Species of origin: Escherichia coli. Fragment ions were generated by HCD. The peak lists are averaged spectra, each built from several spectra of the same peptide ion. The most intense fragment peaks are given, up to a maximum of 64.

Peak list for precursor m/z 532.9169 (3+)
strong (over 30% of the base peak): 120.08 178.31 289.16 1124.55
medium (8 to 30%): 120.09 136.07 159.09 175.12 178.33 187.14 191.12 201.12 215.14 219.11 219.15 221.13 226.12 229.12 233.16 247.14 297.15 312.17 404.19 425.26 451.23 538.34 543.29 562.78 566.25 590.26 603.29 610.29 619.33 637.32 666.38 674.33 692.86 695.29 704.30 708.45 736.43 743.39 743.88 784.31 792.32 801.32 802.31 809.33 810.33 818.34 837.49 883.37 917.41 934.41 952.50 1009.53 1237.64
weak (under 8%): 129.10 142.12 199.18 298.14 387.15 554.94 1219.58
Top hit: FVMPGAALN[Deamidated]EDEFR
How sure: 99%
Close rivals: nothing close
Backbone bonds with an ion: 9 of 13
Protein: ATP-dependent 6-phosphofructokinase isozyme 2 (pfkB, P06999)
Protein positions: 106-119
Protein's organism: Escherichia coli
Peaks accounted for:
mz,ion
175.12,y1+
451.23,y3+
226.12,y3++
566.25,y4+
695.29,y5+
810.33,y6+
1219.58,y11+
610.29,y11++
247.14,b2+
603.29,b6+
674.33,b7+
792.32,y6-H2O+
219.15,a2+
297.15,int PGAA
120.08,F immonium